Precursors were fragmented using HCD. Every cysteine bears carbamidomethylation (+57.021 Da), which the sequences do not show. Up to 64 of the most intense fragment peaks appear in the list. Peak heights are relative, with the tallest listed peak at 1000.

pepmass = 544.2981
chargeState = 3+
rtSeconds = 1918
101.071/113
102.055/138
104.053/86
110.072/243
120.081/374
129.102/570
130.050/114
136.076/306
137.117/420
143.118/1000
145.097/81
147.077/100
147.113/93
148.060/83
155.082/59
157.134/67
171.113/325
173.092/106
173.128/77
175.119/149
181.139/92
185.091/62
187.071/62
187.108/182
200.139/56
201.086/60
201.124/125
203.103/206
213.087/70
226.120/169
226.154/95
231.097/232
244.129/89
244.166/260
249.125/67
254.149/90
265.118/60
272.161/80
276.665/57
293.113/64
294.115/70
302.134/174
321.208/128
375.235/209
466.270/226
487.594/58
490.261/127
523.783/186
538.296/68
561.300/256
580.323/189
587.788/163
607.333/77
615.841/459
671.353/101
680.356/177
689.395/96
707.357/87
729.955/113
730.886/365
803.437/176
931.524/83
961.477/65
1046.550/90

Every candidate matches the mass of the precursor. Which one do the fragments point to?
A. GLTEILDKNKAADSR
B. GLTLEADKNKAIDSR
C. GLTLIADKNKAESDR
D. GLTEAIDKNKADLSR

It is D, GLTEAIDKNKADLSR. b and y ions with a match: 6 for A, 13 for B, 5 for C and 16 for D.

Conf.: high, 99%
Marked peaks:
y1+ +R 175.119
y3+ +LS 375.235
y4+ +D 490.261
y5+ +A 561.300
y6+ +K 689.395
y7+ +N 803.437
y8+ +K 931.524
y8++ 466.270
y9+ +D 1046.550
y9++ 523.783
y10++ +I 580.323
y11++ +A 615.841
y12++ +E 680.356
y13++ +T 730.886
y13+++ 487.594
b2+ +GL 171.113
b3+ +T 272.161
y11-NH3++ 607.333
y12-H2O++ 671.353
b3-H2O+ 254.149
a2+ 143.118
a3+ 244.166
precursor-H2O+++ 538.296
internal-EA-CO 173.092
internal-LS-CO 173.128
internal-AD 187.071
internal-KA 200.139
internal-EA 201.086
internal-LS 201.124
internal-TE-CO 203.103
internal-TE-H2O 213.087
internal-TE 231.097
internal-DK 244.129
internal-TEA 302.134
Imm-E 102.055